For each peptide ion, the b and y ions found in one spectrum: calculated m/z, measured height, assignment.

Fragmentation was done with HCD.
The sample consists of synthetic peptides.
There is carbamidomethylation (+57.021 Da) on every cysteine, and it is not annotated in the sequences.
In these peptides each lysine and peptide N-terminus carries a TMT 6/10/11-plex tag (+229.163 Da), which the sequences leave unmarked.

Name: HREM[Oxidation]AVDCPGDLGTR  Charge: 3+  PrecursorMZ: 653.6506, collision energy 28
446.272 999 y4
542.774 999 b7 2+
622.789 143 b8 2+
715.373 143 y7
757.340 856 b11 2+
875.404 285 y8

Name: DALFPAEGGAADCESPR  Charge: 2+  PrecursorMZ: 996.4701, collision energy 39
175.119 80 y1
272.172 130 y2
345.197 490 b1
359.204 220 y3
416.234 849 b2
488.246 40 y4
529.318 999 b3
648.277 589 y5
658.780 10 y13 2+
676.387 509 b4
763.304 40 y6
773.440 20 b5
834.341 30 y7
844.477 50 b6
905.378 20 y8
962.400 30 y9
973.519 60 b7
1019.421 190 y10
1030.541 10 b8
1087.562 20 b9
1148.464 50 y11
1158.599 20 b10
1219.501 70 y12
1316.554 500 y13
1344.663 20 b12
1463.622 120 y14
1576.706 40 y15
1647.743 40 y16

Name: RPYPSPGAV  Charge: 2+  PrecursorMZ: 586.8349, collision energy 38
118.086 140 y1
189.123 200 y2
246.145 90 y3
343.198 799 y4
372.224 180 b4 2+
386.271 270 b1
415.740 460 b5 2+
430.230 30 y5
464.266 120 b6 2+
492.777 999 b7 2+
527.282 130 y6
528.295 629 b8 2+
646.387 180 b3
743.440 30 b4
787.398 60 y8
830.472 360 b5
984.546 180 b7
1055.583 70 b8

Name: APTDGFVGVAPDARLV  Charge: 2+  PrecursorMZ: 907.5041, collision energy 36
231.170 50 y2
301.207 609 b1
387.271 30 y3
398.260 20 b2
458.309 999 y4
499.308 30 b3
573.336 10 y5
614.335 410 b4
670.388 70 y6
671.356 50 b5
741.425 80 y7
757.404 20 y15 2+
792.423 70 b14 2+
818.425 90 b6
840.494 20 y8
848.965 10 b15 2+
897.515 110 y9
917.493 70 b7
974.514 80 b8
996.584 50 y10
1073.583 80 b9
1143.652 20 y11
1144.620 80 b10
1200.674 250 y12
1315.700 20 y13
1356.700 70 b12
1416.748 20 y14
1513.801 170 y15

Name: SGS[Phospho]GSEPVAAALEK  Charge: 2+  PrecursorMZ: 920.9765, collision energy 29
317.202 250 b1
374.224 220 b2
376.276 999 y1
505.318 450 y2
541.222 120 b3
598.244 30 b4
618.402 350 y3
685.276 60 b5
689.440 370 y4
734.368 140 y12 2+
760.477 340 y5
814.318 380 b6
831.514 420 y6
1010.439 90 b8
1027.635 829 y8
1081.476 60 b9
1152.514 50 b10
1156.677 120 y9
1223.551 40 b11
1243.710 40 y10
1300.731 300 y11
1336.635 30 b12
1465.677 40 b13
1467.729 20 y12

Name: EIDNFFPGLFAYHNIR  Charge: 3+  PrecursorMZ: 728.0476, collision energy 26
175.119 40 y1
270.156 20 y4 2+
288.203 20 y2
351.688 50 y5 2+
402.246 60 y3
460.741 120 y7 2+
472.297 20 b2
517.283 60 y8 2+
539.305 120 y4
545.793 20 y9 2+
587.324 70 b3
594.320 999 y10 2+
667.854 120 y11 2+
701.367 450 b4
702.368 320 y5
741.388 20 y12 2+
773.405 250 y6
848.435 869 b5
890.948 20 b13 2+
920.474 330 y7
947.970 20 b14 2+
995.504 769 b6
1004.512 20 b15 2+
1033.558 40 y8
1090.579 140 y9
1149.578 90 b8
1187.632 819 y10
1262.662 50 b9
1334.700 30 y11
1409.730 10 b10
1643.831 10 b12

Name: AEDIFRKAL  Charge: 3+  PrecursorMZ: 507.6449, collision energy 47
132.102 40 y1
203.139 20 y2
301.207 140 b1
358.753 10 y4 2+
430.250 220 b2
432.287 130 y5 2+
481.269 40 b6 2+
488.829 110 y6 2+
545.277 999 b3
560.397 140 y3
658.361 160 b4
805.429 50 b5
961.530 30 b6

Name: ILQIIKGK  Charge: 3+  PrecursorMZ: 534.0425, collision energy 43
343.254 999 b1
376.276 440 y1
395.781 180 y3 2+
433.297 759 y2
452.323 270 y4 2+
456.338 490 b2
508.865 310 y5 2+
572.895 350 y6 2+
584.397 799 b3
612.926 40 b7 2+
629.437 789 y7 2+
697.481 300 b4
790.555 190 y3
810.565 160 b5
903.639 150 y4
1016.723 80 y5
1144.782 30 y6

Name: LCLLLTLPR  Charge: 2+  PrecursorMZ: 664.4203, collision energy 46
175.119 410 y1
272.172 480 y2
343.254 350 b1
385.256 110 y3
486.303 110 y4
503.285 829 b2
599.388 110 y5
616.369 999 b3
712.472 100 y6
729.453 959 b4
825.556 70 y7
842.537 340 b5
943.585 100 b6
985.586 160 y8

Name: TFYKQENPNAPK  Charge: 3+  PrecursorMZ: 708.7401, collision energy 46
237.168 20 y2 2+
331.218 310 b1
376.276 410 y1
473.328 999 y2
478.286 280 b2
499.807 90 b4 2+
544.366 160 y3
563.837 70 b5 2+
628.358 120 b6 2+
641.350 190 b3
685.379 140 b7 2+
733.906 30 b8 2+
755.461 200 y5
790.927 40 b9 2+
869.504 40 y6
897.501 30 y11 2+
998.608 50 b4
1126.666 20 b5
1369.752 20 b7

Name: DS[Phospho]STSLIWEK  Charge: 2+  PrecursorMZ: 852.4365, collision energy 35
345.197 609 b1
376.276 999 y1
505.318 440 y2
512.195 120 b2
691.398 719 y3
700.275 30 b4
804.482 330 y4
900.391 20 b6
917.566 110 y5
1004.598 130 y6
1013.475 120 b7
1105.646 80 y7
1192.677 170 y8
1199.555 20 b8
1359.676 30 y9

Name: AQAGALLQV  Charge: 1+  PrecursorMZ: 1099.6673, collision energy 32
246.145 20 y2
301.207 180 b1
359.229 10 y3
429.266 380 b2
472.313 110 y4
500.303 300 b3
557.324 330 b4
600.372 240 y6
628.362 909 b5
741.446 999 b6
799.467 10 y8
854.530 619 b7
982.588 290 b8

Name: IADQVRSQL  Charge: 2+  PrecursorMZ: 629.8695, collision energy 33
132.102 20 y1
260.160 40 y2
343.254 430 b1
347.193 30 y3
414.291 140 b2
456.777 320 b6 2+
500.293 90 b7 2+
503.294 50 y4
529.318 999 b3
564.322 240 b8 2+
602.362 90 y5
657.377 350 b4
730.421 739 y6
756.445 180 b5
845.448 110 y7
916.485 390 y8